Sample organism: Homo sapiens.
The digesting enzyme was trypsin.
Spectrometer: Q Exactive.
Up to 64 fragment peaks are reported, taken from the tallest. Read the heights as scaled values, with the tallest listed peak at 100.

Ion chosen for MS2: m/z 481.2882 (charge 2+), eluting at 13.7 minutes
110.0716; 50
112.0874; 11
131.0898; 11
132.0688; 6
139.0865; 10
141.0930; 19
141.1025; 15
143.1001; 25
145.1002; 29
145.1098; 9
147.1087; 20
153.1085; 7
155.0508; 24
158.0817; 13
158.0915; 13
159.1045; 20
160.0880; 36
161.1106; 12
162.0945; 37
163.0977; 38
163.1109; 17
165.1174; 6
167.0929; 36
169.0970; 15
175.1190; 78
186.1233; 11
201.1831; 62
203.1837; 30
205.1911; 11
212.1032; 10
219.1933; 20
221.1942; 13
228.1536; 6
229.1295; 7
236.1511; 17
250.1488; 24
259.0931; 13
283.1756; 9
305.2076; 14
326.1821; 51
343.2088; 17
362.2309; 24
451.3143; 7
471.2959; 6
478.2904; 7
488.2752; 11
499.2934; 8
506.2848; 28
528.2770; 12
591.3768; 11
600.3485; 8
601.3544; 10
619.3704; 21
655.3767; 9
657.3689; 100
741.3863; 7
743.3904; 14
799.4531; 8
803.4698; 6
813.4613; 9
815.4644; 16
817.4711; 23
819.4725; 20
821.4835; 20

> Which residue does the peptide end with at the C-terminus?
Arginine, i.e. R.

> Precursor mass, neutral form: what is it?
960.562 Da. Working: subtract the proton mass 1.00728 from the m/z, then multiply by 2.

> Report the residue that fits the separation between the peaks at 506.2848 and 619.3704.
The residue matching the gap of 113.0856 is leucine or isoleucine (L/I), residue mass 113.0841.

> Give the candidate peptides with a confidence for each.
{"[iTRAQ8plex]-GGSLPAR": "90%"}

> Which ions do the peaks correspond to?
112.09 is imm(R-NH3) | 158.09 is y(1)-NH3 | 175.12 is y(1) | 229.13 is y(2)-NH3 | 326.18 is y(3)-NH3 | 343.21 is y(3) | 362.23 is b(1) | 478.29 is a(3) | 488.28 is b(3)-H2O | 506.28 is b(3) | 591.38 is a(4) | 600.35 is y(6) | 601.35 is b(4)-H2O | 619.37 is b(4)

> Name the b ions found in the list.
b1, b3 and b4.

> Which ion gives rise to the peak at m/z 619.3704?
The peak at m/z 619.3704 is the ion b(4), which here means the first 4 residues (GGSL), charge 1+.

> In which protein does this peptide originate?
Basement membrane-specific heparan sulfate proteoglycan core protein (HSPG2, P98160), residues 2189 to 2195.